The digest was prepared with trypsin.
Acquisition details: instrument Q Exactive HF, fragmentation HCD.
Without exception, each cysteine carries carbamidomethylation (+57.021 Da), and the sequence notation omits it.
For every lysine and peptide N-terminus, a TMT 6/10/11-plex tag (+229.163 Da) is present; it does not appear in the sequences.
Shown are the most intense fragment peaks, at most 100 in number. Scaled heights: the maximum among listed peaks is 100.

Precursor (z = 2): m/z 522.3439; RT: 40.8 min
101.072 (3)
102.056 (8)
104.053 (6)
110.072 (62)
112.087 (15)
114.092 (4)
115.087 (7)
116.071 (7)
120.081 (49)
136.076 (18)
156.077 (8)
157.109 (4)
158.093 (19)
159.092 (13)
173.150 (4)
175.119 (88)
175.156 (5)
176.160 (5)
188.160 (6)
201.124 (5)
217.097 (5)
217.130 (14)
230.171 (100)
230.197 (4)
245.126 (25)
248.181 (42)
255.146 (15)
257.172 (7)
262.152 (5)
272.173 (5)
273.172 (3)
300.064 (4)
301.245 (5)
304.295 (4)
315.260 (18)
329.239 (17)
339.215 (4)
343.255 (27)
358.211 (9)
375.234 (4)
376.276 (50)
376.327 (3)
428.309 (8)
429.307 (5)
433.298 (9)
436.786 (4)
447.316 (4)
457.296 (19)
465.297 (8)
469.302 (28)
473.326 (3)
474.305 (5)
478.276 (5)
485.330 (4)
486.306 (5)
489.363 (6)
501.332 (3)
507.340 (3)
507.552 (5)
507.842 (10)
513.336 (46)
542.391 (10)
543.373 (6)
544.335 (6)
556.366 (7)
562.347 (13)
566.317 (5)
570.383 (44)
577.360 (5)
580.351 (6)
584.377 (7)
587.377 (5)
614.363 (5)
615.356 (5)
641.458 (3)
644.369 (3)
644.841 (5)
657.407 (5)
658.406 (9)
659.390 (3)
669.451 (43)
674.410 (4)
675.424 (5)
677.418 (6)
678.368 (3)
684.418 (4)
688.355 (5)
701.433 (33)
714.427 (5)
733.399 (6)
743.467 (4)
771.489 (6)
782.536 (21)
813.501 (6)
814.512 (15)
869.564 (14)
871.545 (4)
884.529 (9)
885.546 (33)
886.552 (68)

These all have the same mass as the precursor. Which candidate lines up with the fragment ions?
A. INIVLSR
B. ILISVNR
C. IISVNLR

Selected: A, INIVLSR.

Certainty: 99%
Marked peaks: 112.087 R-NH3 immonium, 157.109 y1-H2O, 158.093 y1-NH3, 175.119 y1, 230.171 intact tag, 245.126 y2-NH3, 262.152 y2, 315.260 a1, 343.255 b1, 358.211 y3-NH3, 375.234 y3, 429.307 a2, 457.296 b2, 474.305 y4, 513.336 prec-H2O++, 542.391 a3, 570.383 b3, 641.458 a4, 669.451 b4, 701.433 y6, 782.536 b5, 869.564 b6